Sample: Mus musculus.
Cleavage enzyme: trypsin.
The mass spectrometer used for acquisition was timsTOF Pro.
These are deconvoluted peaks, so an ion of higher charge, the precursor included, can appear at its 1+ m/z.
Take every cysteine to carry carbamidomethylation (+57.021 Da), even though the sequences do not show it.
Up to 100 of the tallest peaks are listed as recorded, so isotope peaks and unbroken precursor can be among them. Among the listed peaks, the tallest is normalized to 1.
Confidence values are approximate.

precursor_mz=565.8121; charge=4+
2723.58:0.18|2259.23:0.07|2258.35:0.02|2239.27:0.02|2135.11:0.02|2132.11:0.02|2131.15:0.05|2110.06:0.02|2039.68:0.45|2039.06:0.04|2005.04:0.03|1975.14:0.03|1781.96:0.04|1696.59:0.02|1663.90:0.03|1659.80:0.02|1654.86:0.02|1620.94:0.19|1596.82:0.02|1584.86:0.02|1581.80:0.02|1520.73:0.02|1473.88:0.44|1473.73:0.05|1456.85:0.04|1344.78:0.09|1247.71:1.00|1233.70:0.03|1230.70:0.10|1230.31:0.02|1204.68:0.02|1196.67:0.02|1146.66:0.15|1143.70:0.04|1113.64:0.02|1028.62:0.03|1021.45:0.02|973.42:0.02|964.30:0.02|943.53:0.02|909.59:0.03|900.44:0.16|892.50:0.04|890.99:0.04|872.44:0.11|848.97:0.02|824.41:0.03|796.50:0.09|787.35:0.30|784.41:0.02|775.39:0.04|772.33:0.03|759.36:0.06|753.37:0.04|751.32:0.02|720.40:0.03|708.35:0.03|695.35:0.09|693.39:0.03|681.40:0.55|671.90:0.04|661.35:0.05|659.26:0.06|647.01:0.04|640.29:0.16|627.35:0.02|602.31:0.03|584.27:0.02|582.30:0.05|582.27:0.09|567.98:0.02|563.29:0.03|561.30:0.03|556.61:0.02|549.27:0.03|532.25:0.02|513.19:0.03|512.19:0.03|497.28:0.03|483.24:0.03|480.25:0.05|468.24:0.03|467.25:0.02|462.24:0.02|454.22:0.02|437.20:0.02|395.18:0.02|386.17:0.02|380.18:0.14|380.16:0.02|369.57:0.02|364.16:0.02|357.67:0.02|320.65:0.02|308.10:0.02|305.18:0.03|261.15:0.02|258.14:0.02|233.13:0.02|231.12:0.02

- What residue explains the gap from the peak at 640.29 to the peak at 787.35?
  The spacing comes out at 147.06. That corresponds to phenylalanine (F), residue mass 147.07.

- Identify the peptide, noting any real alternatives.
  KHDVCFLITVRPTKPYGTK 0.99

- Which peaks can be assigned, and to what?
  1247.71 -> y(11), 1473.88 -> y(13), 787.35 -> b(6), 1620.94 -> y(14), 900.44 -> b(7), 640.29 -> b(5), 1146.66 -> y(10), 872.44 -> a(7), 759.36 -> a(6), 480.25 -> b(4), 890.99 -> y(15)²⁺, 671.90 -> y(12)-H2O²⁺, 1456.85 -> y(13)-NH3, 468.24 -> y(4), 693.39 -> y(6), 305.18 -> y(3), 561.30 -> precursor-H2O⁴⁺, 549.27 -> b(9)-NH3²⁺, 512.19 -> int(HDVC), 627.35 -> y(16)³⁺, 462.24 -> b(4)-H2O, 308.10 -> int(CF), 320.65 -> b(5)²⁺, 364.16 -> b(3)-NH3